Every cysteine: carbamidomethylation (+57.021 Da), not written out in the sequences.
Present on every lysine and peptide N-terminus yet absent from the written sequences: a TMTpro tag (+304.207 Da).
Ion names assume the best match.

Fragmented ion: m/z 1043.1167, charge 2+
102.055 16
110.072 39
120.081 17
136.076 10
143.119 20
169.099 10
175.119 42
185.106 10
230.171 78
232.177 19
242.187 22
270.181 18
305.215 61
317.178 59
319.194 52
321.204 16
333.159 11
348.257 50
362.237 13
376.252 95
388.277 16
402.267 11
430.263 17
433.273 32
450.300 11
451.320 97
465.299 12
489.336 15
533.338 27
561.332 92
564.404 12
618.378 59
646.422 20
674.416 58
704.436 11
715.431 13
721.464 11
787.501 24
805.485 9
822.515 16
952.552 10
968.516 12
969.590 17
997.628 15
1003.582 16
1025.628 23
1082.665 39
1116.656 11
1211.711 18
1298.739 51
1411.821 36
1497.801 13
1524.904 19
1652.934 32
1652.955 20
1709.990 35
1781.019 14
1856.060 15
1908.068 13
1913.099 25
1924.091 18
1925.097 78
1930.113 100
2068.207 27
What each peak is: y1 (451.320), y3 (721.464), y4 (822.515), y5 (969.590), y6 (1082.665), y7 (1211.711), y8 (1298.739), y9 (1411.821), y10 (1524.904), y11 (1652.955), y12 (1709.990), b1 (376.252), b2 (433.273), b3 (561.332), b4 (674.416), b5 (787.501), b7 (1003.582), b8 (1116.656), y3-NH3 (704.436), y4-NH3 (805.485), y5-NH3 (952.552), a1 (348.257), a3 (533.338), a4 (646.422), imm E (102.055), imm F (120.081), intact tag (305.215)
Match: AGQLLSELFTNRK - likely, 80%; or AGQLISELFTNRK - unlikely, 15%
I/L variants: identical fragment masses.

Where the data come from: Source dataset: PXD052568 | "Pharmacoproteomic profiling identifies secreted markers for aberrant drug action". Sampled organism(s): Homo sapiens. Conditions of this sample: strain: HepaRG. The digesting enzyme was trypsin.